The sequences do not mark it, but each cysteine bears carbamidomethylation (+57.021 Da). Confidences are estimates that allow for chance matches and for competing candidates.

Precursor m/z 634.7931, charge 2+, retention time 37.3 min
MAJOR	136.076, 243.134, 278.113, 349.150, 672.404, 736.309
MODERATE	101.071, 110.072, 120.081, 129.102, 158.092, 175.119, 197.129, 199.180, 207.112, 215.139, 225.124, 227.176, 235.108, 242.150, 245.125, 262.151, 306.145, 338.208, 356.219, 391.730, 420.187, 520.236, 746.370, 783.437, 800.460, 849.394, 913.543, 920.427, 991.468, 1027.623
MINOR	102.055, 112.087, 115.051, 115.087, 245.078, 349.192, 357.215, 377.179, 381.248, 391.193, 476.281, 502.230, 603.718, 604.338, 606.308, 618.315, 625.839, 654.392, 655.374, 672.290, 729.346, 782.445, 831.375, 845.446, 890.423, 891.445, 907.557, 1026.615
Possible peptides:
#1 [Carbamyl]-AYAALTDEESR: 0.99
Modified residues: carbamylation on the N-terminus
Molecular formula: C52H81N15O22
Precursor mass error: +2.8 ppm
Intensity explained: 59%
Protein: Translocation protein SEC63 homolog (SEC63, Q9UGP8)
Location: 148-158
Peak assignments: 102.06 = immonium E, 112.09 = immonium R-NH3, 115.05 = b1, 136.08 = immonium Y, 158.09 = y1-NH3, 175.12 = y1, 197.13 = int(LT-H2O), 207.11 = int(YA-CO), 215.14 = int(LT), 235.11 = int(YA), 245.08 = int(DE), 245.13 = y2-NH3, 262.15 = y2, 278.11 = b2, 306.15 = int(YAA), 349.15 = b3, 357.22 = int(AALT), 391.19 = y3, 420.19 = b4, 502.23 = y4-H2O, 520.24 = y4, 736.31 = y6, 849.39 = y7, 920.43 = y8, 991.47 = y9

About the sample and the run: The sample was prepared from Homo sapiens. The sample: material: lung tissue; clinical group: lung squamous cell carcinoma tumor; method: label-free LC-MS/MS, Q Exactive, basic reversed-phase fractionation; fraction: bRPLC fraction 10. enzyme=trypsin. Tandem mass spectra were obtained by HCD.